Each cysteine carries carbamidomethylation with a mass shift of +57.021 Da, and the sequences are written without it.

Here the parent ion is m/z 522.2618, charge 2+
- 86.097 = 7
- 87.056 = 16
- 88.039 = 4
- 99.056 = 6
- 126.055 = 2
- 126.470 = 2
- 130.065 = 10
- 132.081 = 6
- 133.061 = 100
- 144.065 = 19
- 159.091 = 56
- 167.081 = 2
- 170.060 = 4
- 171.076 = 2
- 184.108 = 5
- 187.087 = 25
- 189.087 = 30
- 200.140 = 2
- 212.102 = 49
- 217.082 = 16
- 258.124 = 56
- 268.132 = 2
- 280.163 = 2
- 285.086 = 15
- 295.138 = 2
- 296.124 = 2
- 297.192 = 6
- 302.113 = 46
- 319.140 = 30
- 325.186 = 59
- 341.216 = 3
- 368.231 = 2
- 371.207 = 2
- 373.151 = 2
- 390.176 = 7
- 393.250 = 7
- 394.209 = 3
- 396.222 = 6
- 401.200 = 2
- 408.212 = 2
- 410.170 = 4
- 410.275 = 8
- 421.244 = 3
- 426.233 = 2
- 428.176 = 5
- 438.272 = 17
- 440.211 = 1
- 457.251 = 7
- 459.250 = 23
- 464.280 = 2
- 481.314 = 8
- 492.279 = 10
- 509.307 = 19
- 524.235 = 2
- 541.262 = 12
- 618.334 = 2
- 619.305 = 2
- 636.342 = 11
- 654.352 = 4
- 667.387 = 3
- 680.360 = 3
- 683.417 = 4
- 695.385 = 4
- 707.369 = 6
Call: DTPNLLAWN
Match probability: 99%
Other candidates: none in contention
Modifications: none | Chemical formula: C47H70N12O15 | Theoretical neutral mass: 1042.5084 Da | Mass error: +0.7 ppm | Intensity explained: 74% | Bond coverage: 6 of 8 | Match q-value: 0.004 | From protein: Uncharacterized protein (SMACR_01351, A0A8S8ZR45) | Location: 441-449 | Organism: Sordaria macrospora | Neutral mass: 1042.509 Da | Order not fixed by the main ion series: D1-T2, P3-N4
Peak annotations:
imm(L/I)	86.10
imm(N)	87.06
a1	88.04
y1	133.06
imm(W)	159.09
int PN-28	184.11
a2	189.09
int PN	212.10
b2	217.08
int AW	258.12
b3-18	296.12
y2-17	302.11
y2	319.14
int PNL	325.19
int NLL	341.22
int LAW	371.21
y3-17	373.15
y3	390.18
b4-18	410.17
int TPNL	426.23
b4	428.18
int PNLL	438.27
int PNLLA	509.31
b5-17	524.24
b5	541.26
b6-18	636.34
b6	654.35
int PNLLAW	695.39
b7-18	707.37

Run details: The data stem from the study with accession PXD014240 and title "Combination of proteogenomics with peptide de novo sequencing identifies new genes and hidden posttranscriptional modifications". The origin of the sample is Sordaria macrospora. Proteins were digested with trypsin.